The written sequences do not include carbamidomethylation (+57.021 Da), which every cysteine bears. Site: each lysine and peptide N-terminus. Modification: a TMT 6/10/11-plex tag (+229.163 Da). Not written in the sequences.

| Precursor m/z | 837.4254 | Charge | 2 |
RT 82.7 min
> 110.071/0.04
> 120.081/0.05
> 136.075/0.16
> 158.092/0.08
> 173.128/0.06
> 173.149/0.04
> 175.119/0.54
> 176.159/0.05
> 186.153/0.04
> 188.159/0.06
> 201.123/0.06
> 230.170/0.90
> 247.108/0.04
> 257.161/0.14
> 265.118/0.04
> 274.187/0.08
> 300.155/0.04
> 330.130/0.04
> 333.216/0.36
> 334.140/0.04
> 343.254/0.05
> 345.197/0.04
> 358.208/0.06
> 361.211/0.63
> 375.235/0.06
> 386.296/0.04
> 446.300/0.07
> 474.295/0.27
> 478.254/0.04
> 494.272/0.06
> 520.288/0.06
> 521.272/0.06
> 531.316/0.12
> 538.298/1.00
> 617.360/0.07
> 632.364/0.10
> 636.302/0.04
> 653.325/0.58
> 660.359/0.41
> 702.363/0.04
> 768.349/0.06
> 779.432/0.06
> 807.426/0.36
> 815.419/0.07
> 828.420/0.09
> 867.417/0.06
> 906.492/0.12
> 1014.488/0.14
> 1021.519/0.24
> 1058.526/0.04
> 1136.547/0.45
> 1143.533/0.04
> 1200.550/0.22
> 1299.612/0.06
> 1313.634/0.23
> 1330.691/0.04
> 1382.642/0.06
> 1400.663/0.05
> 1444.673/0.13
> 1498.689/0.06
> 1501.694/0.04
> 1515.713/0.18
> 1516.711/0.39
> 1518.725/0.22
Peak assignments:
Imm-F: 120.081
Imm-Y: 136.075
y1-NH3+: 158.092
internal-TV-CO: 173.128
y1+: 175.119
internal-TV: 201.123
intact tag: 230.170
internal-YT-H2O: 247.108
y2-NH3+: 257.161
internal-YT: 265.118
y2+: 274.187
internal-LGE: 300.155
internal-VDD: 330.130
a1+: 333.216
internal-GEF: 334.140
y3-NH3+: 358.208
b1+: 361.211
y3+: 375.235
a2+: 446.300
b2+: 474.295
y4-H2O+: 520.288
y4-NH3+: 521.272
b3+: 531.316
y4+: 538.298
a4+: 632.364
y5-NH3+: 636.302
y5+: 653.325
b4+: 660.359
y6+: 768.349
a5+: 779.432
b5+: 807.426
parent-H2O++: 828.420
y7+: 867.417
b6+: 906.492
y8+: 1014.488
b7+: 1021.519
b8+: 1136.547
y9+: 1143.533
y10+: 1200.550
b9+: 1299.612
y11+: 1313.634
b10-H2O+: 1382.642
b10+: 1400.663
Ranking: {"MLGEFVDDYTVR": 0.99}
Monoisotopic mass: 1672.8333 Da | Precursor mass error: +1.7 ppm | Explained intensity: 83% | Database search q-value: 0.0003 | Peptide ends: one end was not made by the enzyme | Order not shown by the fragments: none

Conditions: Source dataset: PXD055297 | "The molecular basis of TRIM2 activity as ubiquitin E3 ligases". Species in the dataset: Homo sapiens and Mus musculus. Recorded for this sample: method: TMT isobaric labelling, high pH reversed-phase fractionation, nanoLC-MS/MS DDA; fraction: fraction 11. Protease: trypsin. Dissociation method: HCD.